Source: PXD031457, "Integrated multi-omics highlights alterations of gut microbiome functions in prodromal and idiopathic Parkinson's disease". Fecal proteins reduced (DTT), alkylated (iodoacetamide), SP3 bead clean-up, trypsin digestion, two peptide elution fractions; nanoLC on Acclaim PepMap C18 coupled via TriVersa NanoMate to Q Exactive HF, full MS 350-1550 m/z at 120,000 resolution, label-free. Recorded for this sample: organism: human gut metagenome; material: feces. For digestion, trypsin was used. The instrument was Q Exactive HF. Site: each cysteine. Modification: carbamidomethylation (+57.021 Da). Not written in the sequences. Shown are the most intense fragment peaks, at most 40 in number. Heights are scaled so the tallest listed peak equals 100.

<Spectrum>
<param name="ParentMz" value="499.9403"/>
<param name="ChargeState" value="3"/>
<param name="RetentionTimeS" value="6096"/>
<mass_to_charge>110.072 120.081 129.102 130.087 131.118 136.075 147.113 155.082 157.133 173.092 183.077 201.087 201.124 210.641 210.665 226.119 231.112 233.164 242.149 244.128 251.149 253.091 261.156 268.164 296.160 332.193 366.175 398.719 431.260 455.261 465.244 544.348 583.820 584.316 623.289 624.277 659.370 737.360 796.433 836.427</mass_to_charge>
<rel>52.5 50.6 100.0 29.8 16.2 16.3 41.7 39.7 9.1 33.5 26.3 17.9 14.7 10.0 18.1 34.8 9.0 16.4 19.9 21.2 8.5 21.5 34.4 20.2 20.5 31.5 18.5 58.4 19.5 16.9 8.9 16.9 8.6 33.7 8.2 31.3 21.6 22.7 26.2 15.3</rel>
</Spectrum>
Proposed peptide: EAIQFLHDLVANK [very high]
Theoretical neutral mass: 1496.7987 Da
Cleavages seen: 9 of 12
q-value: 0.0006
Neutral mass: 1496.799 Da
Stretches of unproven order: E1-A2, I3-F5
Assigned peaks:
110.072 → imm. H
120.081 → imm. F
129.102 → y1-H2O
130.087 → y1-NH3
147.113 → y1
173.092 → a2
183.077 → b2-H2O
201.087 → b2
242.149 → IQ internal
244.128 → y2-NH3
251.149 → LH internal
253.091 → HD internal
261.156 → y2
296.160 → b3-H2O
332.193 → y3
366.175 → LHD internal
398.719 → y7²⁺
431.260 → y4
455.261 → y8²⁺
465.244 → HDLV internal
544.348 → y5
583.820 → b10²⁺
584.316 → y10-NH3²⁺
659.370 → y6
796.433 → y7